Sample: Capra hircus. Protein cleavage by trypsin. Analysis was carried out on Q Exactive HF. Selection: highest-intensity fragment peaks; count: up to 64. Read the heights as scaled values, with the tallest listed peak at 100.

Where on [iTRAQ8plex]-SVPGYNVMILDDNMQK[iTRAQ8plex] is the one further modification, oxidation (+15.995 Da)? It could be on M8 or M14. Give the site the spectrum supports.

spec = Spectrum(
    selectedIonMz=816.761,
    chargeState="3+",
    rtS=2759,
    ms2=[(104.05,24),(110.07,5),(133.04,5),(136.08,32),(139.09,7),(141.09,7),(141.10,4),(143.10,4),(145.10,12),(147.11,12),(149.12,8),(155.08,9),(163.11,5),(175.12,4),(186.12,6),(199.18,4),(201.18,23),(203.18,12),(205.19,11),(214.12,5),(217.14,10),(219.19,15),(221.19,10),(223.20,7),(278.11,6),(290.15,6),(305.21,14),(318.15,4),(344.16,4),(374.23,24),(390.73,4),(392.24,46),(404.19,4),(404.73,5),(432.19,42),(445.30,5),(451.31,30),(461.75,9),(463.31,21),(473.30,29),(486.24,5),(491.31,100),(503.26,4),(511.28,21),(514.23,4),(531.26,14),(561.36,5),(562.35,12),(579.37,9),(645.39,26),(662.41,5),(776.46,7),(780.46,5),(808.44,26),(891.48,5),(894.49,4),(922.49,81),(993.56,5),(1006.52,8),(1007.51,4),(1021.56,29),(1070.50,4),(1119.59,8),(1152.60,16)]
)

Result: site M14, [iTRAQ8plex]-SVPGYNVMILDDNM[Oxidation]QK[iTRAQ8plex]. The evidence from y6 at 1070.50 and b8 at 1152.60 fits M14 and not M8.

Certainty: very high
Interpreted peaks:
mz,ion
104.05,Imm-M
136.08,Imm-Y
155.08,int PG
186.12,int NV-CO
214.12,int NV
278.11,int YN
305.21,cleaved tag
392.24,b1
432.19,int PGYN
451.31,y1
463.31,a2
473.30,b2-H2O
491.31,b2
561.36,y2-H2O
562.35,y2-NH3
579.37,y2
645.39,b4
808.44,b5
891.48,y5-CH4SO
894.49,a6
922.49,b6
993.56,a7
1021.56,b7
1070.50,y6
1119.59,y7-CH4SO
1152.60,b8